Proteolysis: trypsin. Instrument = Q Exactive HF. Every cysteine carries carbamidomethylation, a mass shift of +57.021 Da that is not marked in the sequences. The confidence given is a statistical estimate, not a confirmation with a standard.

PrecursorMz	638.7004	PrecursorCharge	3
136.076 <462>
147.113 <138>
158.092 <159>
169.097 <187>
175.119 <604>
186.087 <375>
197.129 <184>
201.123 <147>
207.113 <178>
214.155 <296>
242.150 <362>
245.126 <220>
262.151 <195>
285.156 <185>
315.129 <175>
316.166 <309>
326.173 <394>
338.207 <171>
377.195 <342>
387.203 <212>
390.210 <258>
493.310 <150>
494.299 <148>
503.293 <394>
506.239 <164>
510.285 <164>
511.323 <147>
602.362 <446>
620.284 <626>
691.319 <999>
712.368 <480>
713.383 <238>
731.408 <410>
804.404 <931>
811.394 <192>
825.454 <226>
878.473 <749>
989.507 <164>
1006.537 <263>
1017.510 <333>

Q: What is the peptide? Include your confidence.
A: {"QILGVVGQLQFEVLQSR": "99%"}

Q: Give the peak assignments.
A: y7 (878.473), y1 (175.119), y5 (602.362), y6 (731.408), y4 (503.293), internal-GQ (186.087), b2 (242.150), a2 (214.155), y8 (1006.537), y3 (390.210), y2-NH3 (245.126), y2 (262.151), internal-VGQ (285.156), b3-NH3 (338.207), y8-NH3 (989.507), y1-NH3 (158.092), b5-H2O (493.310), b5-NH3 (494.299), b5 (511.323)